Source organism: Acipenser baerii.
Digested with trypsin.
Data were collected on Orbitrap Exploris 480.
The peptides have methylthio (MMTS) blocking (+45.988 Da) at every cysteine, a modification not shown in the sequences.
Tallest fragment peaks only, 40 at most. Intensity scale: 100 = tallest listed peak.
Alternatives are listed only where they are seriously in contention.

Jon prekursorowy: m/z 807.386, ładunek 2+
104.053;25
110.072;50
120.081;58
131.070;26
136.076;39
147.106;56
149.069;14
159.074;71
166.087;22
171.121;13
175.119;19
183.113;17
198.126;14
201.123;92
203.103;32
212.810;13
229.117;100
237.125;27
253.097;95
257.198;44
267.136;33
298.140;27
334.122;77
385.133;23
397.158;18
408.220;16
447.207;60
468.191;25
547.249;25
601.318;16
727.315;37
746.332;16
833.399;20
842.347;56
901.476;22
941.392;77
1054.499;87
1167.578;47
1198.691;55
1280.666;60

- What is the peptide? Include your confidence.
  * WM(+15.99)LLLVDTSAACTK: good
* W(+15.99)MLLLVDTSAACTK: speculative

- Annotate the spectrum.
  y3 397.16, y4 468.19, y7 727.32, y8 842.35, y9 941.39, y10 1054.50, y11 1167.58, y12 1280.67, b2 334.12, b3 447.21, M immonium 104.05

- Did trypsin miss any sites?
  None present.

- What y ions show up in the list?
  y3, y4, y7, y8, y9, y10, y11 and y12.